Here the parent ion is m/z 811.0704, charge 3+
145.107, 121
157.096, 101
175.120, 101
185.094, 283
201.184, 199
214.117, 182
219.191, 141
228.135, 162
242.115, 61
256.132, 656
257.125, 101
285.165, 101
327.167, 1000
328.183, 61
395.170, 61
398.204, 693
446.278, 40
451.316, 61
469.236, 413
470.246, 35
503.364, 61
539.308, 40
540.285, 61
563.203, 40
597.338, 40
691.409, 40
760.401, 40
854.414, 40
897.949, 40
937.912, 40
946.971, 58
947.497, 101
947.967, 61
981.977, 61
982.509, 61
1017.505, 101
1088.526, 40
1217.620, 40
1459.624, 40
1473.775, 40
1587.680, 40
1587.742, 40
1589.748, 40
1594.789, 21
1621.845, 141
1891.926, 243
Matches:
- (+42.01)-AAAAAAAPSGGGGGGEEERLEEK(+304.21), probability 90%
PTMs: acetylation on the N-terminus and an iTRAQ 8-plex tag on K23
Chemical formula: C93[13C]7H163N30[15N]O39
Cleavages seen: 9 of 22
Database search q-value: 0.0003
Taxon: Homo sapiens
Precursor neutral mass: 2430.189 Da
Ion assignments:
y1	451.316
y14²⁺	854.414
y15²⁺	897.949
y16	1891.926
y17²⁺	981.977
y18²⁺	1017.505
y20²⁺	1088.526
b2	185.094
b3	256.132
b4	327.167
b5	398.204
b6	469.236
b7	540.285
a2	157.096
a3	228.135
int. AAA	214.117
int. PSG	242.115

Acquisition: The origin of the sample is Homo sapiens. Recorded for this sample: strain: Calu-3; material: cells. Enzyme used for proteolysis: trypsin. The experiment used TripleTOF 5600 as its mass spectrometer.